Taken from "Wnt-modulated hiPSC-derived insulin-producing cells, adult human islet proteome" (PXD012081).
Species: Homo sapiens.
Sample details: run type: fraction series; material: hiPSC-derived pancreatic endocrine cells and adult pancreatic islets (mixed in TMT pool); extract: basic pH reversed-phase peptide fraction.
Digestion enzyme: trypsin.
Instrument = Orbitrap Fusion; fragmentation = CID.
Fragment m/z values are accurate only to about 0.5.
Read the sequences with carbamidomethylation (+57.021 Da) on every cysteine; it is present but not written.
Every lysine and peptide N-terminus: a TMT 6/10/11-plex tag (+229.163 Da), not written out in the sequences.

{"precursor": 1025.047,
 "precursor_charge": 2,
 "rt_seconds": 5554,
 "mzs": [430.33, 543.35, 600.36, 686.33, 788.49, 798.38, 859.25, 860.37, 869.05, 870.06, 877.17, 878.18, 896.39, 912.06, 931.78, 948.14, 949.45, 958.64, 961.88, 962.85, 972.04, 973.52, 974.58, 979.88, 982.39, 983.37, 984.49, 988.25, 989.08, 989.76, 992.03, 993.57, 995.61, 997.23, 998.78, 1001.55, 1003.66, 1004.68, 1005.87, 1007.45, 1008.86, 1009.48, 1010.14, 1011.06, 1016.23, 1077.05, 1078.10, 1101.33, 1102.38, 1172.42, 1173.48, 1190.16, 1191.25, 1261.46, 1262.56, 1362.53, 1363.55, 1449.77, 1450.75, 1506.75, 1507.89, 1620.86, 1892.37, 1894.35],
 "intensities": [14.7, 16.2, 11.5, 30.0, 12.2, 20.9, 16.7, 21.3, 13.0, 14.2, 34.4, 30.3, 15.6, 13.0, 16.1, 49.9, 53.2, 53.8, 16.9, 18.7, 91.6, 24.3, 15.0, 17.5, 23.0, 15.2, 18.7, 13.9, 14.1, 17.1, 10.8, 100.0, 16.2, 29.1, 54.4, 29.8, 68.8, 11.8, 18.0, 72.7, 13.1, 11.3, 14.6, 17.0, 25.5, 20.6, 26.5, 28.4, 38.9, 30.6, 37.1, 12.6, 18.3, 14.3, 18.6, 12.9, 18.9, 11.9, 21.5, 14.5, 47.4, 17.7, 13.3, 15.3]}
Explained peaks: 877.17 [y8], 948.14 [y9], 1077.05 [y10], 1190.16 [y11], 1261.46 [y12], 1362.53 [y13], 543.35 [b3], 600.36 [b4], 788.49 [b6], 859.25 [b7], 1101.33 [b9], 1172.42 [b10]
Putative peptide: SLLGSTAIEAPSSTCVAR (99%)
Modifications: only the fixed ones
Molecular formula: C83[13C]4H150N23[15N]O30S
Bond coverage: 8 of 17
Taxon: Homo sapiens
Observed mass: 2048.079 Da